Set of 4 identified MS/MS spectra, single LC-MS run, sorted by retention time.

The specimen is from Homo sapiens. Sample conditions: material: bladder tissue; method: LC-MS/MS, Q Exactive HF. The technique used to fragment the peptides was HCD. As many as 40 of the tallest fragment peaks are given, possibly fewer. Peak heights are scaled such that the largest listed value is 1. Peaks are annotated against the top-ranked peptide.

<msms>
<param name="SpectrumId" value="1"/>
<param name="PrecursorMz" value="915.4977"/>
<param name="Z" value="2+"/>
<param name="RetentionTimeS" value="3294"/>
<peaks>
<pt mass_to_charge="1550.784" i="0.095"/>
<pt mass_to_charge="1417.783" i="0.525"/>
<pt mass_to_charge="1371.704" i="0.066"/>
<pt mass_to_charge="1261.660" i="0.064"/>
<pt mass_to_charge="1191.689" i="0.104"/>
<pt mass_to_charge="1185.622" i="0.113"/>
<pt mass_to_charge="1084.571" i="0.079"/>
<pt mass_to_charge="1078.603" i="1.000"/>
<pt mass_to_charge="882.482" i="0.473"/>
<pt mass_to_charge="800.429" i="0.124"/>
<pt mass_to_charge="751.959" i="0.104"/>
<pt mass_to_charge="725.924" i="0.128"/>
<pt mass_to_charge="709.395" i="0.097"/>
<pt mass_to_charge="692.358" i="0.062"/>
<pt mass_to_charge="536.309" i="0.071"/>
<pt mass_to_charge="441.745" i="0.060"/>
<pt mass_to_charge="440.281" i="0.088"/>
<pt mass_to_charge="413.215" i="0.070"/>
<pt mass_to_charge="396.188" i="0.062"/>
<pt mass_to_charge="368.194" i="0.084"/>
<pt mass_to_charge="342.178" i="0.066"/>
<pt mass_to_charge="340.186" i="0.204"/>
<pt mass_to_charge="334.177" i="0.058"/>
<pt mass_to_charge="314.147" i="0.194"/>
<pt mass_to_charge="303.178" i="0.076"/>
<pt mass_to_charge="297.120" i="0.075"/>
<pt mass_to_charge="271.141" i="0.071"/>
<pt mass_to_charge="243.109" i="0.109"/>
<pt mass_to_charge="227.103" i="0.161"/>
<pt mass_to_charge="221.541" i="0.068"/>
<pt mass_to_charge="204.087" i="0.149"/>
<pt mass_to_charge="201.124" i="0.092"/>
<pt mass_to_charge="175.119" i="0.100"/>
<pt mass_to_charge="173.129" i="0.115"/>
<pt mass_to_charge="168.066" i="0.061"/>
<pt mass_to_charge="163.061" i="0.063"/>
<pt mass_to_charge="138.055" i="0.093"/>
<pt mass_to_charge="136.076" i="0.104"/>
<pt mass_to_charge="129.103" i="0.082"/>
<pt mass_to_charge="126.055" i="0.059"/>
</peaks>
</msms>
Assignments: 175.119 y1 +R; 303.178 y3 +GA; 882.482 y10; 441.745 y10++; 1078.603 y12 +PV; 1191.689 y13 +L; 1417.783 y15 +PE; 709.395 y15++; 271.141 b3 +VNG; 342.178 b4 +A; 413.215 b5 +A; 800.429 y18-NH3++; 396.188 b5-NH3; 1185.622 b13-H2O; 227.103 internal PE; 243.109 internal NGA; 314.147 internal NGAA; 340.186 internal PEL; 536.309 internal PELPV
Ranked matches: {"VNGAAPELPVPTGGPAVGAR": 0.90}
Organism: Homo sapiens; Precursor neutral mass: 1828.981 Da

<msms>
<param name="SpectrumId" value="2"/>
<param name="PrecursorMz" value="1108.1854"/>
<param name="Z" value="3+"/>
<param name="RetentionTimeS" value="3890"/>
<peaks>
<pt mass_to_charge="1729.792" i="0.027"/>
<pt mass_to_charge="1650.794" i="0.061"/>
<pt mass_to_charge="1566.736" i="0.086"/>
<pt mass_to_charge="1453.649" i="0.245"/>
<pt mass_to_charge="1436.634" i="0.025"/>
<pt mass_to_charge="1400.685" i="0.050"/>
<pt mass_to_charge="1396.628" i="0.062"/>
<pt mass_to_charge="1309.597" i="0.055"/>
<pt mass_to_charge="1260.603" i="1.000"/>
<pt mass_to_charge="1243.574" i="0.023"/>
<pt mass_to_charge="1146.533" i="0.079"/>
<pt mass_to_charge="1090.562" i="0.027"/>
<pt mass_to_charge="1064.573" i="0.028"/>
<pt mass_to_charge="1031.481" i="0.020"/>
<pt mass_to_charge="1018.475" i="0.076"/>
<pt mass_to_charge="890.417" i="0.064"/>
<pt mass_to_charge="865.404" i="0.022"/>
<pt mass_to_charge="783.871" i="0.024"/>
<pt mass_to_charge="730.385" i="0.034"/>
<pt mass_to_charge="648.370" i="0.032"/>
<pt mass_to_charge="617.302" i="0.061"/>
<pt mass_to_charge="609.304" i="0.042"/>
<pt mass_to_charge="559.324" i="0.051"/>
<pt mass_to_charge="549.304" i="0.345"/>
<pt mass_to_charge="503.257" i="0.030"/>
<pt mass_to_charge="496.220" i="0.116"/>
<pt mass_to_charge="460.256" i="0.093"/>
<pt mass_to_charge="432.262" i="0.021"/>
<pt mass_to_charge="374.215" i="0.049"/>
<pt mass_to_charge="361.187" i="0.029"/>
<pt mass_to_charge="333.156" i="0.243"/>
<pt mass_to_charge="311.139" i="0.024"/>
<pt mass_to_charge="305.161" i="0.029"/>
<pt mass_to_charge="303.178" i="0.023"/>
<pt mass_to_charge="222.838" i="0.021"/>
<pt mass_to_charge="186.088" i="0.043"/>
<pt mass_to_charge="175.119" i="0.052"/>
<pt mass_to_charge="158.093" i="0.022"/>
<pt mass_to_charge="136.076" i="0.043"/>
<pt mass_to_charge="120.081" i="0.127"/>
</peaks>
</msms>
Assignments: 175.119 y1 +R; 303.178 y2 +Q; 374.215 y3 +A; 503.257 y4 +E; 617.302 y5 +N; 730.385 y6 +I; 890.417 y7 +C(cam); 1018.475 y8 +Q; 1146.533 y9 +Q; 1309.597 y10 +Y; 1396.628 y11 +S; 1453.649 y12 +G; 1566.736 y13 +I; 783.871 y13++; 1729.792 y14 +Y; 865.404 y14++; 1031.481 y17++ +NAF; 158.093 y1-NH3; 1436.634 y12-NH3; 333.156 internal NAF; 496.220 internal NAFY; 120.081 imm F; 136.076 imm Y
Ranked matches: {"(ac)-SGEVDELFDVKNAFYIGSYQQC(cam)INEAQR": 0.99}
Organism: Homo sapiens; Precursor neutral mass: 3321.534 Da

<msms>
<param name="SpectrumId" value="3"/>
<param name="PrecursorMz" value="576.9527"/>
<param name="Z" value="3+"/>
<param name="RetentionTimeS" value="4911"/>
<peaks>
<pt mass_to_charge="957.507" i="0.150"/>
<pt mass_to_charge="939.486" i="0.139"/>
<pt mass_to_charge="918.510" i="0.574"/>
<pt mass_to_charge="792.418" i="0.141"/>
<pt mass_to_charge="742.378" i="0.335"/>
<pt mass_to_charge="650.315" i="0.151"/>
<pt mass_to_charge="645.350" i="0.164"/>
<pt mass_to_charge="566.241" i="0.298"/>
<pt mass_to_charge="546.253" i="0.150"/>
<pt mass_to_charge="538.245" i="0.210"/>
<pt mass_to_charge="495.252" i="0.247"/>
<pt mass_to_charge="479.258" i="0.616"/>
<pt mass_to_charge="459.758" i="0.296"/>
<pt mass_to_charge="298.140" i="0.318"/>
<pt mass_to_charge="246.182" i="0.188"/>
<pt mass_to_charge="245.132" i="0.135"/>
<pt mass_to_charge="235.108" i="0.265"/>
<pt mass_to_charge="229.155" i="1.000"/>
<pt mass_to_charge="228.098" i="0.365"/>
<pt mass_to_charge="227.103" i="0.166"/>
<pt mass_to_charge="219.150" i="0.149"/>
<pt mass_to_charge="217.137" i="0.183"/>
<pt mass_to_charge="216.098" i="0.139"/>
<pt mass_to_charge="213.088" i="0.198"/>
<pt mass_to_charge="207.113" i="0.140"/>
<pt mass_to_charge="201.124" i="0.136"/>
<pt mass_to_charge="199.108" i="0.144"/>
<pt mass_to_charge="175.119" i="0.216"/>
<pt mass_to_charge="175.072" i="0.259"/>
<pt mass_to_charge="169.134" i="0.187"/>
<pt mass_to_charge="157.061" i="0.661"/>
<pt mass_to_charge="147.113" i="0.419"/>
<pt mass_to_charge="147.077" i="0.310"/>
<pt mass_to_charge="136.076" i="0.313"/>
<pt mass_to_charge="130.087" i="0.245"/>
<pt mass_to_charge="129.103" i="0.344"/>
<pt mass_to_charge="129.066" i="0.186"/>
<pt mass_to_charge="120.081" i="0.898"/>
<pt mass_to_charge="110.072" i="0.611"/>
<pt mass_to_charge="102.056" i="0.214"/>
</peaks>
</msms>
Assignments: 147.113 y1 +K; 246.182 y2 +V; 918.510 y7; 459.758 y7++; 742.378 y12++; 495.252 y12+++; 175.072 b2 +SS; 129.103 y1-H2O; 130.087 y1-NH3; 229.155 y2-NH3; 157.061 b2-H2O; 228.098 b3-H2O; 147.077 a2; 199.108 internal PE-CO; 227.103 internal PE; 298.140 internal APE; 566.241 internal PEAMH; 102.056 imm E; 110.072 imm H; 120.081 imm F
Ranked matches: {"SSAPEAMHPWELFVK": 0.90}
Organism: Homo sapiens; Precursor neutral mass: 1727.836 Da

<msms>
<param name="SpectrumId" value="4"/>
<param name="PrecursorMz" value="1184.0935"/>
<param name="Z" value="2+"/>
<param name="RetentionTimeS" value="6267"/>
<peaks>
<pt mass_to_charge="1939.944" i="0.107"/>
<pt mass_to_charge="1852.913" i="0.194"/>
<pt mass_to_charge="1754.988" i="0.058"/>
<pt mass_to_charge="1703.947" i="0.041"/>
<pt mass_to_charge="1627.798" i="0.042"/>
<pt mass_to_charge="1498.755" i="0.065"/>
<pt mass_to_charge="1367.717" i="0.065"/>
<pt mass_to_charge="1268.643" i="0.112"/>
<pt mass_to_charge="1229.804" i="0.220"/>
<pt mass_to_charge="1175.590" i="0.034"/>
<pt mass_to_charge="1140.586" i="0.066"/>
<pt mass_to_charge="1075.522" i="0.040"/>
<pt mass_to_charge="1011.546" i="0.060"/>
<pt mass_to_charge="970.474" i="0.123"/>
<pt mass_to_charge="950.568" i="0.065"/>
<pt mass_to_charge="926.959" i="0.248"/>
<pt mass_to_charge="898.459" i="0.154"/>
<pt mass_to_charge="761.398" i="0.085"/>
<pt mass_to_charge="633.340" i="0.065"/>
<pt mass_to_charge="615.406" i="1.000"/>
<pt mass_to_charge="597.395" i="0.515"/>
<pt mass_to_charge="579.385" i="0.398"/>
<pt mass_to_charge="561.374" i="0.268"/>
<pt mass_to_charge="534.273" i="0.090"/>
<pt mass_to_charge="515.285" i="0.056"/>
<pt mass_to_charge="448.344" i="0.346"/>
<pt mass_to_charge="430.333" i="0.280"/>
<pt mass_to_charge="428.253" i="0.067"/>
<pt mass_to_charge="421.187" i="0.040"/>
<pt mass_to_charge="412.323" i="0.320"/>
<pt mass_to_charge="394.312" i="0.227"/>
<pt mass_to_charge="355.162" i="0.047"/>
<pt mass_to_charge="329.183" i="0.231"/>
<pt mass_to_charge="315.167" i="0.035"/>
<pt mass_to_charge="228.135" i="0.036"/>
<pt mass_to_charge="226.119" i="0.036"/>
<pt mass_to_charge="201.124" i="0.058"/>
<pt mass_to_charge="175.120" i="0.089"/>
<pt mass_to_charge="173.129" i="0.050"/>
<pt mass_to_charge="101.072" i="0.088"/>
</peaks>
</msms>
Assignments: 175.120 y1 +R; 421.187 y3 +MD; 534.273 y4 +L; 633.340 y5 +V; 761.398 y6 +Q; 898.459 y7 +H; 1011.546 y8 +I; 1140.586 y9 +E; 1268.643 y10 +Q; 1367.717 y11 +V; 1498.755 y12 +M; 1627.798 y13 +E; 1852.913 y15 +PQ; 926.959 y15++; 1939.944 y16 +S; 970.474 y16++; 201.124 b2 +SL; 329.183 b3 +Q; 428.253 b4 +V; 515.285 b5 +S; 1075.522 y18-NH3++; 173.129 a2; 1175.590 parent-NH3++; 315.167 internal QVS; 355.162 internal PQE; 101.072 imm Q
Ranked matches: {"SLQVSPQEMVQEIHQVLMDR": 0.99}
Organism: Homo sapiens; Precursor neutral mass: 2366.172 Da